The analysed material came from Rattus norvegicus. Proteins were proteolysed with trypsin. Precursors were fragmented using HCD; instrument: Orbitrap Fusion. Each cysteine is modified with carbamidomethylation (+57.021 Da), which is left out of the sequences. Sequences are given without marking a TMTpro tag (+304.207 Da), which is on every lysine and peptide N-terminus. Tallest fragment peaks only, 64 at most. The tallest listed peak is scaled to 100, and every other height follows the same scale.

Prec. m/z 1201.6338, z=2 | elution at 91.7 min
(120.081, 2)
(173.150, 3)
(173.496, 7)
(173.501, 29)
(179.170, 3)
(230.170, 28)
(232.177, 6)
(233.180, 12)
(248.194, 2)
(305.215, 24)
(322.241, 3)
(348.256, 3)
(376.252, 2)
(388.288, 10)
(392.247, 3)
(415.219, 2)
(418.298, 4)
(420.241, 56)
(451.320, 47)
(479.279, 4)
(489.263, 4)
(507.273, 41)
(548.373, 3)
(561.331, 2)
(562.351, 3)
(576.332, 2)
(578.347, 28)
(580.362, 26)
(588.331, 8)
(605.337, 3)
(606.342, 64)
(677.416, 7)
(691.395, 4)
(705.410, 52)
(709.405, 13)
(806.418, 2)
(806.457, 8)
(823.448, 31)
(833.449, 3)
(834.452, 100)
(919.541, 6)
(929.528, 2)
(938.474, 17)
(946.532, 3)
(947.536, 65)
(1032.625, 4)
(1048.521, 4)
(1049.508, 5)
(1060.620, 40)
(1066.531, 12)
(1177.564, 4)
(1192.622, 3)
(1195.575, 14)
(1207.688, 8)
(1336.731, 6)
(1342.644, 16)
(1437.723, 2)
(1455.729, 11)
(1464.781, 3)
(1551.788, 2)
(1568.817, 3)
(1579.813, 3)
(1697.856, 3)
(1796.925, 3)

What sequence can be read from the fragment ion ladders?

Precursor record: m/z 1201.6338 | charge 2+ | neutral mass 2401.253 Da.

y series read C-terminus first; origin at water plus a proton (19.018):
y1 451.320: +432.302 = K(+304.21)
y2 580.362: +129.042 = E
y3 709.405: +129.043 = E
y4 823.448: +114.043 = N
y5 938.474: +115.026 = D
y6 1066.531: +128.057 = Q
y7 1195.575: +129.044 = E
y8 1342.644: +147.069 = F
y9 1455.729: +113.085 = L/I
y10 1568.817: +113.088 = L/I
y11 1697.856: +129.039 = E
y12 1796.925: +99.069 = V
Last y ion to MH+: 605.34 = a gap that this step does not resolve

b-ion ladder, read starting at the N-terminus, from a single proton (1.007):
b1 420.241: +419.234 = D with the terminal +304.21
b2 507.273: +87.032 = S
b3 606.342: +99.069 = V
b4 705.410: +99.068 = V
b5 834.452: +129.042 = E
b6 947.536: +113.084 = L/I
b7 1060.620: +113.084 = L/I
b8 1207.688: +147.068 = F
b9 1336.731: +129.043 = E
b10 1464.781: +128.050 = Q
b11 1579.813: +115.032 = D

Calculated mass 2401.251 Da; matched peptide DSVVEILFEQDNEEK. Caveat: nothing in these steps tells L from I.

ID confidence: confident, 99%
Ion assignments: 120.08: Imm-F, 305.22: whole tag, 392.25: a1, 415.22: internal SVVE, 420.24: b1, 451.32: y1, 479.28: a2, 489.26: b2-H2O, 507.27: b2, 562.35: y2-H2O, 578.35: a3, 580.36: y2, 588.33: b3-H2O, 606.34: b3, 677.42: a4, 691.40: y3-H2O, 705.41: b4, 709.41: y3, 806.42: y4-NH3, 806.46: a5, 823.45: y4, 834.45: b5, 919.54: a6, 929.53: b6-H2O, 938.47: y5, 947.54: b6, 1032.63: a7, 1048.52: y6-H2O, 1049.51: y6-NH3, 1060.62: b7, 1066.53: y6, 1177.56: y7-H2O, 1192.62: prec-H2O++, 1195.58: y7, 1207.69: b8, 1336.73: b9, 1342.64: y8, 1437.72: y9-H2O, 1455.73: y9, 1464.78: b10, 1551.79: y10-NH3, 1568.82: y10, 1579.81: b11, 1697.86: y11, 1796.93: y12